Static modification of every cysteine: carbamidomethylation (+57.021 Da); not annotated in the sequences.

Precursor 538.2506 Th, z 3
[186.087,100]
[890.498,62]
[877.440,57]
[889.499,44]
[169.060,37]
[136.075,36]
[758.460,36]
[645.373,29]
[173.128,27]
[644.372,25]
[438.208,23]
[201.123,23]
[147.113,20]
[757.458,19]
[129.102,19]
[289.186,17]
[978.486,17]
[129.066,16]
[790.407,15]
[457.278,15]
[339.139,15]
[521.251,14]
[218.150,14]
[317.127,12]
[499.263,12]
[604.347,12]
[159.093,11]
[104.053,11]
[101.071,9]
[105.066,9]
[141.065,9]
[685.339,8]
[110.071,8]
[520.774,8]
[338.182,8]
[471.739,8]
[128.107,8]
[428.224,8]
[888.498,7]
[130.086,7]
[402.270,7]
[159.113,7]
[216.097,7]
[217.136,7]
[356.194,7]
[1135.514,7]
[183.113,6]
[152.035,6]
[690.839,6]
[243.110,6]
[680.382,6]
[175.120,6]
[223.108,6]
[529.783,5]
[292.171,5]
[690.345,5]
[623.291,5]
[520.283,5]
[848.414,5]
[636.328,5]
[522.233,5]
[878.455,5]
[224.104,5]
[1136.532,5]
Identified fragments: 136.08 -> immonium Y; 147.11 -> y1; 129.10 -> y1-H2O; 499.26 -> y5; 159.09 -> immonium W; 101.07 -> immonium Q; 685.34 -> y6; 110.07 -> immonium H; 428.22 -> y4; 130.09 -> y1-NH3; 159.11 -> a2; 1135.51 -> y10; 623.29 -> y11-H2O++; 848.41 -> y7
Top candidate: VSYQGTEYWAGSHK
Confidence in the match: 0.90
Chemical formula: C73H101N19O23
Calculated mass: 1611.7318 Da
Error: -1.1 ppm
Explained intensity: 17%
Bond coverage: 6 of 13
Looks chimeric with: GQMLNQIAAK [z=2] - 186.09 -> b2; 218.15 -> y2; 289.19 -> y3; 317.13 -> b3; 402.27 -> y4; 644.37 -> y6; 757.46 -> y7; 888.50 -> y8

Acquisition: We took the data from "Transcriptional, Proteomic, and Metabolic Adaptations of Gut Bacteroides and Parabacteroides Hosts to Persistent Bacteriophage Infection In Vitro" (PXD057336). The peptides come from proteins digested with trypsin. MS instrument: Orbitrap Exploris 480 | fragmentation: HCD.